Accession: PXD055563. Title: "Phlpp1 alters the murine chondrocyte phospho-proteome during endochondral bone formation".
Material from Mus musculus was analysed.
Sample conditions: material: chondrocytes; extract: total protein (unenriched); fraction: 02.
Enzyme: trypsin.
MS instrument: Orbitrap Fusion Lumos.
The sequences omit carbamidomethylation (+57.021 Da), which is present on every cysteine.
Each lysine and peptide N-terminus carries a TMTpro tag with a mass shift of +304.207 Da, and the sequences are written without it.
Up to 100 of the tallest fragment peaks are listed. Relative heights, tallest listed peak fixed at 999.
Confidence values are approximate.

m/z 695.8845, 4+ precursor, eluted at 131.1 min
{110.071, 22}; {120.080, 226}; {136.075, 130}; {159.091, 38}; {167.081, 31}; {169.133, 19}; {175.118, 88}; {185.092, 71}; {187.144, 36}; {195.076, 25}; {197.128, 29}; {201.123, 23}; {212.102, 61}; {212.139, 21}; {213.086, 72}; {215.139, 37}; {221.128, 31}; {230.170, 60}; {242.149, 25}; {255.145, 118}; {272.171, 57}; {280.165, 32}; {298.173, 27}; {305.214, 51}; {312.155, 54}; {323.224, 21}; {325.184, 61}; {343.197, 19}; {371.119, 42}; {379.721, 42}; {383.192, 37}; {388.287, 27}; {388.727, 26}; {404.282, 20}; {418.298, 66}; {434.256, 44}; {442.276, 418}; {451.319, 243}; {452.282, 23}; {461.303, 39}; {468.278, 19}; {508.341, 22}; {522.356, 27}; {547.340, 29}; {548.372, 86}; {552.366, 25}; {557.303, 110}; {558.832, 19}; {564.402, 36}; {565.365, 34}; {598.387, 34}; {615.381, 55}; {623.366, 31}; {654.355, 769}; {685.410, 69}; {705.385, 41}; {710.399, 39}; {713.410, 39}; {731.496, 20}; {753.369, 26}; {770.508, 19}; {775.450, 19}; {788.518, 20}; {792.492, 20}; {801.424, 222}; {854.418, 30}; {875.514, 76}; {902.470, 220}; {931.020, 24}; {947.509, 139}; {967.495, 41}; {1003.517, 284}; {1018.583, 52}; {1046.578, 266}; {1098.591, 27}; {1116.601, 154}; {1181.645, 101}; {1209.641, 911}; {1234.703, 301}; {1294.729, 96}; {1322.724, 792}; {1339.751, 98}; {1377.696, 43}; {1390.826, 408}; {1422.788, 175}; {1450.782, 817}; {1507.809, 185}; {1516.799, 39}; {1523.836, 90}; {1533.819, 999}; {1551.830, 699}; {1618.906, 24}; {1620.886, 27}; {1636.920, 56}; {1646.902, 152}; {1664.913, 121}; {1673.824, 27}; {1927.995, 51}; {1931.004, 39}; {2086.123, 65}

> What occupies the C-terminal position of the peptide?
It is arginine (R).

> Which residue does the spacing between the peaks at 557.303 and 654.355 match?
Observed difference: 97.052. Matching residue: proline (P). Residue mass: 97.053.

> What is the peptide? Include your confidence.
ERDLEVYLQTLLTTFPDVAPR
Posterior probability: 99%
Other contenders: n/a

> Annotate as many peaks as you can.
120.080 is Imm-F, 136.075 is Imm-Y, 175.118 is y1, 185.092 is int. PD-CO, 187.144 is int. TL-CO, 197.128 is int. TL-H2O, 213.086 is int. PD, 215.139 is int. TL, 242.149 is int. LQ, 255.145 is y2-NH3, 272.171 is y2, 305.214 is cleaved tag, 312.155 is int. PDV, 325.184 is int. LQT-H2O, 343.197 is int. LQT, 383.192 is int. PDVA, 434.256 is b1, 442.276 is y4, 557.303 is y5, 654.355 is y6, 705.385 is b3, 801.424 is y7, 902.470 is y8, 931.020 is b13-H2O(2+), 947.509 is b5, 1003.517 is y9, 1018.583 is a6, 1046.578 is b6, 1098.591 is y10-H2O, 1116.601 is y10, 1181.645 is a7, 1209.641 is b7, 1294.729 is a8, 1322.724 is b8, 1422.788 is a9, 1450.782 is b9, 1523.836 is a10, 1533.819 is b10-H2O, 1551.830 is b10, 1636.920 is a11, 1646.902 is b11-H2O, 1664.913 is b11

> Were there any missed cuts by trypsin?
1, C-terminal to R2.